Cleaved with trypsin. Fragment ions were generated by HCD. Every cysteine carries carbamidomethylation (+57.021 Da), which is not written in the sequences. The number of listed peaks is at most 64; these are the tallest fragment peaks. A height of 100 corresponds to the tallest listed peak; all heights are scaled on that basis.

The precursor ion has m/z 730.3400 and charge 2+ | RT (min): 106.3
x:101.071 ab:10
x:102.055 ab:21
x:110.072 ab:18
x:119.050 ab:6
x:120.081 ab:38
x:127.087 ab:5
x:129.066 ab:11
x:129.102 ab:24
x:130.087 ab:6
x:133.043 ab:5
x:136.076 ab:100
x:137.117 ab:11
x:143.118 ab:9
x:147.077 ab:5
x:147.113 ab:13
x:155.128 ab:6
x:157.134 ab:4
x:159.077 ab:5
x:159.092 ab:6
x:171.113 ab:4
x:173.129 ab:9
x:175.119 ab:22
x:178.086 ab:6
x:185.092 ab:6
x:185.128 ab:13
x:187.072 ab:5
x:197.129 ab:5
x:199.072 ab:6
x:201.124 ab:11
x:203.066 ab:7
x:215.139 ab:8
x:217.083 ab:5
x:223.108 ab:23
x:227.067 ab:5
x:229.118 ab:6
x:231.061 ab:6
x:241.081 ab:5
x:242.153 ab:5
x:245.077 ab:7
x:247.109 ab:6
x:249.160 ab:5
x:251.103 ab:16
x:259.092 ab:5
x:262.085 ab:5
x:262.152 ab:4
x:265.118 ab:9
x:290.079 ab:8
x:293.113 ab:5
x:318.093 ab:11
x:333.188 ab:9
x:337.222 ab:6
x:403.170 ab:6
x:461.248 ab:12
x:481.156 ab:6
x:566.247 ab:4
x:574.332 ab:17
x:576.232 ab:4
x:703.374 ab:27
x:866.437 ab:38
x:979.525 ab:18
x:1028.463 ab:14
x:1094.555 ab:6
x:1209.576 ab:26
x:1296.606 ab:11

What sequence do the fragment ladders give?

The precursor appears at m/z 730.3400 with charge 2+; its neutral mass is 1458.665 Da.

The y-ion series, read from the C-terminus, with a start of 19.018 (water plus a proton):
y1 175.119: +156.101 = R
y2 262.152: +87.033 = S
y3 333.188: +71.036 = A
y4 461.248: +128.060 = Q
y5 574.332: +113.084 = L/I
y6 703.374: +129.042 = E
y7 866.437: +163.063 = Y
y8 979.525: +113.088 = L/I
y9 1094.555: +115.030 = D
y10 1209.576: +115.021 = maybe D
y11 1296.606: +87.030 = S
Interval from the last y ion to the full peptide (MH+): 163.07 = Y

b ions read from the N-terminal end; the starting point is a proton (1.007):
b2 251.103: +250.096 = possibly S + Y
b4 481.156: +230.053 = maybe D + D

Reading, N- to C-terminus: YS[gap 115.021]DLYELQASR (unresolved stretches are given as masses). Leu and Ile weigh the same, so both are written L.

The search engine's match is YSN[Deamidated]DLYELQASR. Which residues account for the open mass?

- N[Deamidated]: calculated 115.027, observed 115.021
Total: 1458.663 Da calculated, 1458.665 Da from the precursor.

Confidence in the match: 0.99
Peak labels:
101.071 → imm(Q)
102.055 → imm(E)
136.076 → imm(Y)
159.077 → int(AS)
175.119 → y1
201.124 → int(DL-CO)
203.066 → int(SN[Deamidated])
223.108 → a2
229.118 → int(DL)
231.061 → int(N[Deamidated]D)
242.153 → int(LQ)
251.103 → b2
262.152 → y2
265.118 → int(YE-CO)
293.113 → int(YE)
318.093 → int(SN[Deamidated]D)
333.188 → y3
461.248 → y4
481.156 → b4
574.332 → y5
576.232 → b5-H2O
703.374 → y6
866.437 → y7
979.525 → y8
1094.555 → y9
1209.576 → y10
1296.606 → y11